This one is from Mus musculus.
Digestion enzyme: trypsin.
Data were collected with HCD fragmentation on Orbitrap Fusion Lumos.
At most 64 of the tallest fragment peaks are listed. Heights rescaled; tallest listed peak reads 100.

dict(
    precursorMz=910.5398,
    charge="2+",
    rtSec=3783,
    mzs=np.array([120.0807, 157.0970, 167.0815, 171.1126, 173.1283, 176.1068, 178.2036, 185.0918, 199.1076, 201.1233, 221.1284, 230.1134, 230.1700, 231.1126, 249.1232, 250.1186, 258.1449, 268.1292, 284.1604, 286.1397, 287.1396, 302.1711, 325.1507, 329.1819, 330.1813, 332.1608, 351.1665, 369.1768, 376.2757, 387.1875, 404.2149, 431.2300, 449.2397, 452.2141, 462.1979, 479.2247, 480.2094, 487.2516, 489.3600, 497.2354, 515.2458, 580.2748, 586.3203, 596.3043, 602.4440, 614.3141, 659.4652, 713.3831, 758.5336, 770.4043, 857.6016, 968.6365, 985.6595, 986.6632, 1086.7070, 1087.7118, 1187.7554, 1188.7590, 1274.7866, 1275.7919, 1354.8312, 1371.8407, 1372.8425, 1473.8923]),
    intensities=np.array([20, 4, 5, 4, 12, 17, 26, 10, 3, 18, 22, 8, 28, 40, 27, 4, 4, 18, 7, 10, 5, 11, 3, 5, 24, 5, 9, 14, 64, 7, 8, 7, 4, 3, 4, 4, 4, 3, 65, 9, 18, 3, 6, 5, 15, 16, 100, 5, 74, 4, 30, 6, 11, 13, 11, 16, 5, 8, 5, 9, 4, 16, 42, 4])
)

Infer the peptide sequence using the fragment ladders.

Converting the precursor at m/z 910.5398 (2+) to neutral mass gives 1819.065 Da.

y-ion series, C-terminus onward, starting at 19.018 (water plus a proton):
y1 376.2757: +357.2579 = K(+229.16)
y2 489.3600: +113.0843 = L/I
y3 602.4440: +113.0840 = L/I
y4 659.4652: +57.0212 = G
y5 758.5336: +99.0684 = V
y6 857.6016: +99.0680 = V
y7 985.6595: +128.0579 = Q
y8 1086.7070: +101.0475 = T
y9 1187.7554: +101.0484 = T
y10 1274.7866: +87.0312 = S
y11 1371.8407: +97.0541 = P
How far from the last y ion to MH+? 448.23 = an unassigned stretch

b ladder, starting at 1.007 for a proton, read from the N-terminus:
b2 249.1232: +248.1159 = a gap (could be F + T, in either order)
b4 449.2397: +200.1165 = a gap (could be L/I + S, or T + V, in either order)

From these steps alone: [gap 248.1159][gap 200.1165]PSTTQVVGLLK[TMT6plex]. Mass does not tell L from I, so L stands for either.

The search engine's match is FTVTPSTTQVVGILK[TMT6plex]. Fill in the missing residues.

248.1159: FT, 248.116 by calculation
200.1165: VT, 200.116 by calculation
The peptide's calculated mass is 1819.066 Da.

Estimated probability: 0.99
Fragment assignments:
376.2757  y1
489.3600  y2
602.4440  y3
659.4652  y4
758.5336  y5
857.6016  y6
985.6595  y7
1086.7070  y8
1187.7554  y9
1274.7866  y10
1371.8407  y11
249.1232  b2
449.2397  b4
968.6365  y7-NH3
231.1126  b2-H2O
330.1813  b3-H2O
431.2300  b4-H2O
221.1284  a2
157.0970  VG internal
167.0815  PS-H2O internal
171.1126  GI internal
173.1283  TV-CO internal
185.0918  PS internal
199.1076  TP internal
201.1233  TV internal
230.1134  TQ internal
268.1292  TPS-H2O internal
284.1604  TVT-H2O internal
286.1397  TPS internal
302.1711  TVT internal
329.1819  TQV internal
387.1875  TPST internal
515.2458  PSTTQ internal
614.3141  PSTTQV internal
120.0807  immonium F
230.1700  cleaved tag
986.6632  y7 iso1